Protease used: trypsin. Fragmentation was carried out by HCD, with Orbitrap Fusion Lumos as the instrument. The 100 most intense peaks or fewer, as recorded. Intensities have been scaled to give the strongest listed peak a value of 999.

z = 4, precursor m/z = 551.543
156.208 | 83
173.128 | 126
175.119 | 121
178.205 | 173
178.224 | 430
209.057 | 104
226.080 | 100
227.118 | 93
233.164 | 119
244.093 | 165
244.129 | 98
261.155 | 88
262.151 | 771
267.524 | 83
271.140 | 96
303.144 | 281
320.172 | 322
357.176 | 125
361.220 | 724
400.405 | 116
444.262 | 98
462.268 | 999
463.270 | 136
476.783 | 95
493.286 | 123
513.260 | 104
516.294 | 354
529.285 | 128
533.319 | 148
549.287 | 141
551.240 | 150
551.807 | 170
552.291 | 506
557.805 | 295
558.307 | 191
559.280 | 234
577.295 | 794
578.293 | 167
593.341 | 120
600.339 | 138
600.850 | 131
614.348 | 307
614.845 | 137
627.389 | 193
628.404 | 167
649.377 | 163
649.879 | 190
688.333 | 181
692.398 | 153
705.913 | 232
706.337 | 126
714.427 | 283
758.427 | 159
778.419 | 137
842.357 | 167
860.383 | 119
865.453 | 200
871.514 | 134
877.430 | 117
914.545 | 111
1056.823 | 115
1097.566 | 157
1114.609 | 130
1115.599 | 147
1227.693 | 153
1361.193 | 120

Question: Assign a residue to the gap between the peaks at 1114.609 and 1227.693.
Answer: Observed 113.084, residue mass 113.084, matched to leucine or isoleucine (L/I).

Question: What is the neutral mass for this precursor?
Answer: By the relation M = (m/z − 1.00728) × 4, M is 2202.143 Da.

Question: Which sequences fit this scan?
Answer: YRPVK(+114.04)LNEIVGNEDTVSR, probability 0.99

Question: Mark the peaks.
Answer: 175.119 (y1) | 262.151 (y2) | 361.220 (y3) | 462.268 (y4) | 577.295 (y5) | 706.337 (y6) | 320.172 (b2) | 516.294 (b4) | 758.427 (b5) | 871.514 (b6) | 493.286 (b7++) | 1114.609 (b8) | 557.805 (b8++) | 1227.693 (b9) | 614.348 (b9++) | 692.398 (b11++) | 444.262 (y4-H2O) | 559.280 (y5-H2O) | 688.333 (y6-H2O) | 860.383 (y8-NH3) | 303.144 (b2-NH3) | 1097.566 (b8-NH3) | 549.287 (b8-NH3++) | 244.093 (internal NE) | 271.140 (internal VGN) | 357.176 (internal LNE) | 463.270 (y4 isotope) | 558.307 (b8++ isotope) | 578.293 (y5 isotope) | 614.845 (b9++ isotope)

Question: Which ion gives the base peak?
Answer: Identity of m/z 462.268: y4 - the last 4 residues (TVSR), charge 1+.

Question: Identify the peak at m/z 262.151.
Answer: The peak at m/z 262.151 is the ion y2, which here means the last 2 residues (SR), charge 1+.